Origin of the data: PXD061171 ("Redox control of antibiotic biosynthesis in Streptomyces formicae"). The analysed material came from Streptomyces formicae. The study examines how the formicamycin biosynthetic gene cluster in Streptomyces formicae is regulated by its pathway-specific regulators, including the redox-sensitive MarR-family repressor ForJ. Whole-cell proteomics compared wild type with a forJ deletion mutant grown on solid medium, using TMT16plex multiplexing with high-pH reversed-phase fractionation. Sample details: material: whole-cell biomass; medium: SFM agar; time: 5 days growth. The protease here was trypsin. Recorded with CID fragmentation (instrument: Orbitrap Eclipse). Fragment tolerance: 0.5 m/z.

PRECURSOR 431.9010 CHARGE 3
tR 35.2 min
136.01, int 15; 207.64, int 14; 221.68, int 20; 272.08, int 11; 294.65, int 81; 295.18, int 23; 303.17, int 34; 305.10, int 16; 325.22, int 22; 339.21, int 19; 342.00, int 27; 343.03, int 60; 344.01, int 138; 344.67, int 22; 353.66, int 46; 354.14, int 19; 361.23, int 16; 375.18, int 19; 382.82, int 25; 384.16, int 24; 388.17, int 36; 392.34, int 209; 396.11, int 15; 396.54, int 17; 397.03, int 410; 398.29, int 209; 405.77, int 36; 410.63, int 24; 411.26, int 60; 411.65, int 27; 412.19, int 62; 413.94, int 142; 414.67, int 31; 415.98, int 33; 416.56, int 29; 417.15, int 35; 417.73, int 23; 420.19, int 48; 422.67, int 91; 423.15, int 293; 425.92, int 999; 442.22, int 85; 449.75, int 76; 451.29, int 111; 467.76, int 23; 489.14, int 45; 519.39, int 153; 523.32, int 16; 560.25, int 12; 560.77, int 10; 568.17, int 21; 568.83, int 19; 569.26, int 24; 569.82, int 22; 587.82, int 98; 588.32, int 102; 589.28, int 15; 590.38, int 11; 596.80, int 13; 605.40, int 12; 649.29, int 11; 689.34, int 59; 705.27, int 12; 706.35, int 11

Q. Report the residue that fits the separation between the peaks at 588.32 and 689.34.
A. Delta = 101.02; match: threonine (T) (residue mass 101.05).

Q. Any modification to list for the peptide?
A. Yes. On the peptide: a TMTpro tag on the N-terminus.

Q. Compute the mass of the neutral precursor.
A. The m/z less the proton mass (1.00728), all multiplied by 3, is 1292.681 Da.

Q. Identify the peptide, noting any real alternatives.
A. (tmtpro)-HYTVENAR (probable)

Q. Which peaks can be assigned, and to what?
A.
425.92: parent-H2O 3+
588.32: y5
442.22: b1
294.65: y5 2+
689.34: y6
489.14: y4
467.76: b5 2+
589.28: y5 isotope

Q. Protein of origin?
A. Dehydrogenase (KY5_7523, A0A291QLF1), residues 149 to 156.

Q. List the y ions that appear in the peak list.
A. y4, y5 and y6.

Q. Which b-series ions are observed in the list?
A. b1 and b5.

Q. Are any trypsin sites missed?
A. The peptide contains none.